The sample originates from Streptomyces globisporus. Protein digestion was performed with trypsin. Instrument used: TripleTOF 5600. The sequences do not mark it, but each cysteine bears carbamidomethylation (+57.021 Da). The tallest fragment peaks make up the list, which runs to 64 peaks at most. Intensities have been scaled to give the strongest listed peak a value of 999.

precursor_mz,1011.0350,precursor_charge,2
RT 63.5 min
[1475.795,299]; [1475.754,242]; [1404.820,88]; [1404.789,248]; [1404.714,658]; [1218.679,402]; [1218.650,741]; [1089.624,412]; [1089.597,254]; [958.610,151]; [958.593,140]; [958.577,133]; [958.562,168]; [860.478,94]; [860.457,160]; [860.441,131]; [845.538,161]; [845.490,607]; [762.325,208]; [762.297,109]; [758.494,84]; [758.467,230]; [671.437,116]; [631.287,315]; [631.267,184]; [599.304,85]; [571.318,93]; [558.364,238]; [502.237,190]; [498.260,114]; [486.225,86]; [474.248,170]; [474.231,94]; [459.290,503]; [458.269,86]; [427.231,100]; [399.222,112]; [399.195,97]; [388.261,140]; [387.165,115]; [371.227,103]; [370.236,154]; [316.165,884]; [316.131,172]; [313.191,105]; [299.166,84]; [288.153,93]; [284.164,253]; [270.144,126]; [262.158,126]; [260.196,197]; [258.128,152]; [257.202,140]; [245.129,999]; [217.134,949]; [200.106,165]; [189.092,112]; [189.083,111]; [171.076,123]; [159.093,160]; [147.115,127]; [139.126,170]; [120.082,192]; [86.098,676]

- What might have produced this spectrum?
  1. TSLPFAWEMISSLVAQLK (prob. 0.99)

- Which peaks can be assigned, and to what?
  86.098 → imm L/I
120.082 → imm F
147.115 → y1
159.093 → imm W
171.076 → b2-H2O
260.196 → y2
270.144 → ISS-H2O internal
284.164 → b3-H2O
288.153 → ISS internal
316.165 → PFA internal
371.227 → y3-NH3
387.165 → AWE internal
388.261 → y3
399.222 → b4
459.290 → y4
558.364 → y5
631.287 → PFAWE internal
671.437 → y6
758.467 → y7
762.325 → PFAWEM internal
860.457 → y15++
958.593 → y9
1089.624 → y10
1218.679 → y11
1475.795 → y13